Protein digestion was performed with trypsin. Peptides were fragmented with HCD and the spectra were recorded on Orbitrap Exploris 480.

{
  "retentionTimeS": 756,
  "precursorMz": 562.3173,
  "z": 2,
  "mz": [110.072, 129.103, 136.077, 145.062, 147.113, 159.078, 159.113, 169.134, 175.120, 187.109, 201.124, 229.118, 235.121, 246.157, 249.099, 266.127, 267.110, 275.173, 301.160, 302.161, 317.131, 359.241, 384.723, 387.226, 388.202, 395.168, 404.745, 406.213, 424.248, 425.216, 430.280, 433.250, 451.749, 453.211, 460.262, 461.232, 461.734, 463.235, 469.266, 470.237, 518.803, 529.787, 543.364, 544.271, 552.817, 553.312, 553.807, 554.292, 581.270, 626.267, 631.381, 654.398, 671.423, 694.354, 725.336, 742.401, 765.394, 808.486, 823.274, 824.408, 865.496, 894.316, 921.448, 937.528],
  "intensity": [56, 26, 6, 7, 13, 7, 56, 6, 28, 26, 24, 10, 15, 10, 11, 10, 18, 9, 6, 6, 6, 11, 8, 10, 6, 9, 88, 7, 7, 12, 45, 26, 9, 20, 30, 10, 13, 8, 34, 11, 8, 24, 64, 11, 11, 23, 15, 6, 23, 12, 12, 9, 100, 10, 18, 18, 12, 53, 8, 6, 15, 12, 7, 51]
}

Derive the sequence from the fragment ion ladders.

Since the precursor at m/z 562.3173 has charge 2+, its neutral mass is 1122.620 Da.

For the y series, read from the C-terminus and start from water plus a proton (19.018):
y1 175.120: +156.102 = R
y2 246.157: +71.037 = A
y3 359.241: +113.084 = L/I
y4 430.280: +71.039 = A
y5 543.364: +113.084 = L/I
y6 671.423: +128.059 = Q
y7 808.486: +137.063 = H
y8 937.528: +129.042 = E
Final y -> MH+: 186.10 = a gap (could be S + V, in either order)

b series, read from the N-terminus, starting from a proton (1.007):
b2 187.109: +186.102 = a gap (could be S + V, in either order)
b4 453.211: +266.102 = a gap (could be E + H, in either order)
b5 581.270: +128.059 = Q
b6 694.354: +113.084 = L/I
b7 765.394: +71.040 = A
Between the last b ion and the whole peptide (MH+ - H2O): 340.22 = an unread stretch

These steps get as far as [186.102 Da]EHQLALAR, leaving the gaps open. Each L may be isoleucine.

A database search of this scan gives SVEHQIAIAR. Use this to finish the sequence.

186.102 Da is SV, whose residues add up to 186.100.
The peptide's calculated mass is 1122.615 Da.

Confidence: almost certain, 99%
Identified fragments:
671.423 → y6
404.745 → y7 2+
543.364 → y5
159.113 → a2
110.072 → H immonium
808.486 → y7
937.528 → y8
430.280 → y4
469.266 → y8 2+
460.262 → y8-H2O 2+
175.120 → y1
187.109 → b2
201.124 → internal-VE-CO
553.312 → prec-H2O 2+
581.270 → b5
453.211 → b4
267.110 → internal-EH
553.807 → prec-NH3 2+
425.216 → a4
765.394 → b7
249.099 → internal-EH-H2O
359.241 → y3
246.157 → y2
266.127 → internal-HQ
694.354 → b6
229.118 → internal-VE
395.168 → internal-EHQ
654.398 → y6-NH3
518.803 → y9 2+